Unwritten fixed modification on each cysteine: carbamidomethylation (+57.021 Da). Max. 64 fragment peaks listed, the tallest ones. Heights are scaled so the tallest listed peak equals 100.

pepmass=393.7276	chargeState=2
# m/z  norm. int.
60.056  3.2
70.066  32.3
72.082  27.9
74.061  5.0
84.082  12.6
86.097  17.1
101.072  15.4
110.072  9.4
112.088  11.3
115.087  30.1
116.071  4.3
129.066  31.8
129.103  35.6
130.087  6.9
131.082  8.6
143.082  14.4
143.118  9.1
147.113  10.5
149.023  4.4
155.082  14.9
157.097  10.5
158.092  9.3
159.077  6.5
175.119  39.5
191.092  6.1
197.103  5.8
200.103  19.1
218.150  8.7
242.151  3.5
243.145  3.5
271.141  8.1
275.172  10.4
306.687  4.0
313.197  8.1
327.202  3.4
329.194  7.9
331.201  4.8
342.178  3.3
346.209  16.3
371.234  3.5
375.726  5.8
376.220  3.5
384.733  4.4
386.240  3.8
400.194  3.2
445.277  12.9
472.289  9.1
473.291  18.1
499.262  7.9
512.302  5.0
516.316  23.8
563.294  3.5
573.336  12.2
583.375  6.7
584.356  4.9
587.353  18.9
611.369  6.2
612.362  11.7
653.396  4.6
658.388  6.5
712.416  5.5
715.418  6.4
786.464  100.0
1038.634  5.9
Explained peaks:
72.082,immonium V
84.082,immonium K-NH3
101.072,a2
129.066,b2
129.103,y1-H2O
130.087,y1-NH3
147.113,y1
200.103,b3
218.150,y2
242.151,internal AAV
243.145,a4
271.141,b4
275.172,y3
342.178,b5
346.209,y4
445.277,y5
516.316,y6
587.353,y7
658.388,y8
715.418,y9
Top candidate: AGAAAVAGAK
Posterior probability: 0.99
Modifications: none
Explained intensity: 36%
Backbone bonds with an ion: 9 of 9
Protein match: Betaine aldehyde dehydrogenase (gbsA2, A0ABY3Z0N0)
Protein positions: 240-249
Order not shown by the fragments: none

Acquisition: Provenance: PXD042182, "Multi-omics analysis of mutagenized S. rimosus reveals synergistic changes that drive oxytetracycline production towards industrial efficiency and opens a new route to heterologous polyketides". Origin (species): Streptomyces rimosus subsp. rimosus. Experimental condition: material: cells. Cleaved with trypsin. Which instrument? Q Exactive HF. Processing: isotope clusters collapsed and converted to charge 1; other peaks left as measured.